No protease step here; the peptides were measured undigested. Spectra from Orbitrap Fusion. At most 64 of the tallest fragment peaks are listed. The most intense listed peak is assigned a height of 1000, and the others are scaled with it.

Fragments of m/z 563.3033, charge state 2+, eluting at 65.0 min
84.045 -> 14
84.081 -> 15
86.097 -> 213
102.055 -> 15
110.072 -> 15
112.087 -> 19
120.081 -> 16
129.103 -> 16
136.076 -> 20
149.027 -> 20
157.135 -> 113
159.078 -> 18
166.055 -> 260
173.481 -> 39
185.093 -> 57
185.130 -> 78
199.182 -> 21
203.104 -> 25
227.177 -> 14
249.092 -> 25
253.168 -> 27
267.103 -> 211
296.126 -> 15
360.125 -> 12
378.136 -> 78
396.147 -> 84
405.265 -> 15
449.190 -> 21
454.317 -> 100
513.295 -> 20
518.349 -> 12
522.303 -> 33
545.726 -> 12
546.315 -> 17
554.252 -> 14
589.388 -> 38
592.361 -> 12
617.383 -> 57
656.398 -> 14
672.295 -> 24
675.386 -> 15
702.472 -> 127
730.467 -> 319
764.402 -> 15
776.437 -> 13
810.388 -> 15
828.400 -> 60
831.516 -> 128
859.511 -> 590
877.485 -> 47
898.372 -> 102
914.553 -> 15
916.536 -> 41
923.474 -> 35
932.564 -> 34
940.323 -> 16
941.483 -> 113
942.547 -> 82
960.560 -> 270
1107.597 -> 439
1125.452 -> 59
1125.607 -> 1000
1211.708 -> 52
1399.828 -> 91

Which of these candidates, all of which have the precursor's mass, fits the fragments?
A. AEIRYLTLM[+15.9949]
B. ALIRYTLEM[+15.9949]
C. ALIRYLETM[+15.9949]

C fits best. b and y ions matched: 2 for A, 9 for B and 12 for C.

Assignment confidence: 99%
Interpreted peaks:
ion	m/z
immonium E-H2O	84.045
immonium L/I	86.097
immonium E	102.055
immonium R-NH3	112.087
immonium Y	136.076
a2	157.135
y1	166.055
b2	185.130
int. LI-CO	199.182
y2-CH4SO	203.104
int. LI	227.177
y2-H2O	249.092
y2	267.103
y3-H2O	378.136
y3	396.147
b4	454.317
a5	589.388
b5	617.383
y5	672.295
a6	702.472
b6	730.467
y6-CH4SO	764.402
y6-H2O	810.388
y6	828.400
a7	831.516
b7	859.511
y7-CH4SO	877.485
y7-H2O	923.474
a8	932.564
y7	941.483
b8-H2O	942.547
b8	960.560
parent	1125.607